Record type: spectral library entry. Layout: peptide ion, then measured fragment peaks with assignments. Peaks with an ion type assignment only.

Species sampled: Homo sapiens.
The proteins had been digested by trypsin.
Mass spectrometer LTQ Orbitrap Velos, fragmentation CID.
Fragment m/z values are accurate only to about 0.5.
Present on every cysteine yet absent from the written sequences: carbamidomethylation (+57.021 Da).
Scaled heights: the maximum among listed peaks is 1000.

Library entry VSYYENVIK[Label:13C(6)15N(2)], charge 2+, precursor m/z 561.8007
1. 187.07(84) "b2"
2. 468.84(623) "y7^2"
3. 481.28(138) "y4"
4. 482.35(60) "y4 13C"
5. 485.16(98) "a4"
6. 610.35(618) "y5"
7. 611.38(165) "y5 13C"
8. 773.42(739) "y6"
9. 774.40(350) "y6 13C"
10. 936.44(1000) "y7"
11. 937.43(449) "y7 13C"
12. 1023.48(365) "y8"
13. 1024.43(153) "y8 13C"
Posterior probability: 99%

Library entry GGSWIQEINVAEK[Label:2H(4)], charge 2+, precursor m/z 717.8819
1. 351.26(146) "y3"
2. 370.19(123) "b4-H2O"
3. 388.20(66) "b4"
4. 473.22(133) "a5"
5. 483.26(149) "b5-H2O"
6. 501.16(122) "b5"
7. 564.29(367) "y5"
8. 565.24(118) "y5 13C"
9. 612.24(72) "b6-NH3"
10. 629.39(71) "b6"
11. 651.92(134) "y11-H2O^2"
12. 677.39(379) "y6"
13. 678.40(176) "y6 13C"
14. 758.33(66) "b7"
15. 806.43(570) "y7"
16. 807.42(263) "y7 13C"
17. 853.46(112) "b8-H2O"
18. 871.46(131) "b8"
19. 916.43(87) "y8-H2O"
20. 917.43(233) "y8-NH3"
21. 918.45(111) "y8-NH3 13C"
22. 934.43(1000) "y8"
23. 935.46(459) "y8 13C"
24. 1047.49(356) "y9"
25. 1048.49(186) "y9 13C"
26. 1084.44(120) "b10"
27. 1155.51(64) "b11"
Posterior probability: 99%